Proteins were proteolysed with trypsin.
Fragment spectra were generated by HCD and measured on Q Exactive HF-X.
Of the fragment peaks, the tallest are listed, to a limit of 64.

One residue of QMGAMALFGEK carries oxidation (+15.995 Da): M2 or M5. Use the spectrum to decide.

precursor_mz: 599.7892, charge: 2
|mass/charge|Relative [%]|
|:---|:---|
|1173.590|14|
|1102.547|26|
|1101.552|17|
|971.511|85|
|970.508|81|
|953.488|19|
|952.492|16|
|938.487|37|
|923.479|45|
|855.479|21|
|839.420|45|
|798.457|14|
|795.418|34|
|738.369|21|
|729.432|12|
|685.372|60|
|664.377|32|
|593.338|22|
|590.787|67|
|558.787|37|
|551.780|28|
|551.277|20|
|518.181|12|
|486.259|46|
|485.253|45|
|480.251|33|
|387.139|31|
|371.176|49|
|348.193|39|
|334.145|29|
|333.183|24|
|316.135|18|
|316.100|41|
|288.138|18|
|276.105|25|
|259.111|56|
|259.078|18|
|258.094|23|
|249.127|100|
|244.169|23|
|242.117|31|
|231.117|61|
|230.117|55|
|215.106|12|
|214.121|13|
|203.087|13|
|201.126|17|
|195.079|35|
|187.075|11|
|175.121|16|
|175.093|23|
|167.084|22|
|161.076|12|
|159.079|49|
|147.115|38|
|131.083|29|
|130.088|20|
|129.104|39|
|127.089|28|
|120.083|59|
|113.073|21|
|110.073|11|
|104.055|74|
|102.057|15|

M2 bears the modification, and the peptide is QM[Oxidation]GAMALFGEK. The fragment evidence, b2+ at 276.105, y7+ at 795.418 and y9+ at 923.479, agrees with M2 but not with M5.

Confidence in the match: secure, 99%
Peak assignments:
m/z 104.055: immonium M
m/z 590.787: precursor-H2O++
m/z 120.083: immonium F
m/z 923.479: y9+
m/z 316.100: b3-NH3+
m/z 129.104: y1-H2O+
m/z 147.115: y1+
m/z 795.418: y7+
m/z 480.251: y4+
m/z 664.377: y6+
m/z 387.139: b4-NH3+
m/z 334.145: internal-FGE
m/z 276.105: b2+
m/z 333.183: y3+
m/z 258.094: b2-H2O+
m/z 593.338: y5+
m/z 130.088: y1-NH3+
m/z 259.078: b2-NH3+
m/z 316.135: internal-FGE-H2O
m/z 102.057: immonium E
m/z 518.181: b5-NH3+